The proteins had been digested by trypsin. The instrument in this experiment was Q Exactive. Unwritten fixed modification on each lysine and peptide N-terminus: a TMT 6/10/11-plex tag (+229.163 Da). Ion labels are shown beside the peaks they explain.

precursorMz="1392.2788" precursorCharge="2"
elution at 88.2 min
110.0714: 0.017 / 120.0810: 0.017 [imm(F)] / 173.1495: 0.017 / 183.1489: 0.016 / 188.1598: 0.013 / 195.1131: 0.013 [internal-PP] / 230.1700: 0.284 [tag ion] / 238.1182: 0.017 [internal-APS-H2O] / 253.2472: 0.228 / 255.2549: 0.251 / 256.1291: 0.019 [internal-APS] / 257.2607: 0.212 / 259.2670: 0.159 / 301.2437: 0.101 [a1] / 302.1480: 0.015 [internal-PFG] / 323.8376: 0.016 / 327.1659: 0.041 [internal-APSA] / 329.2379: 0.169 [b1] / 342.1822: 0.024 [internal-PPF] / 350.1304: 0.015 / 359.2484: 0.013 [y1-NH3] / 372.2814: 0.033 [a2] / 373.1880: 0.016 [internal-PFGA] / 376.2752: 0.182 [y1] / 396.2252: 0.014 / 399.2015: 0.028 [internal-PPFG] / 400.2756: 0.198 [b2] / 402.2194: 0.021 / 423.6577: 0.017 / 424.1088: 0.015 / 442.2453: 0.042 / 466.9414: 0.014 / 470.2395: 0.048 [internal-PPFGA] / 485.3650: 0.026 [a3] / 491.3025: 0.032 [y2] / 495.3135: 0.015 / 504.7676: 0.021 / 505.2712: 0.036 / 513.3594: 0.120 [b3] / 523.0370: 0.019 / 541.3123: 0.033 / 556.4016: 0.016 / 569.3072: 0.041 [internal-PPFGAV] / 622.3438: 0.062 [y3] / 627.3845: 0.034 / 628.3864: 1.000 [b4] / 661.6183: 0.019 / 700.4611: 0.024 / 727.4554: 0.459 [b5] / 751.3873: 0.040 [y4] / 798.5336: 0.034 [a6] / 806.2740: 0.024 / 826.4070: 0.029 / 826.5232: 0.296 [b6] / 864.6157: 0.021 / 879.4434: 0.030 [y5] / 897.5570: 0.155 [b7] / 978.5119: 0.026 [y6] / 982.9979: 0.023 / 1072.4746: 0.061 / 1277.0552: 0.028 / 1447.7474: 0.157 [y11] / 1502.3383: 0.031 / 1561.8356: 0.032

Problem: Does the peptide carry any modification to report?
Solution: No modification to report.

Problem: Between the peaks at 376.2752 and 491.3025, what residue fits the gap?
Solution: Gap of 115.0273 observed, consistent with residue mass 115.0269 for aspartate (D).

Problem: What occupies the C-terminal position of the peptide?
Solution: K, lysine.

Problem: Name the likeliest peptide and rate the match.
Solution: VALDVVAPSAALPPFGAVQEMDK
Certainty: almost certain

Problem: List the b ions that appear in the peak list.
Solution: b1, b2, b3, b4, b5, b6 and b7.

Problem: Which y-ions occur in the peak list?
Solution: y1, y2, y3, y4, y5, y6 and y11.

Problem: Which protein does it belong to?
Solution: EF-hand domain-containing protein (KIW84_074077, A0A9D4VT33, Pisum sativum), residues 275 to 297.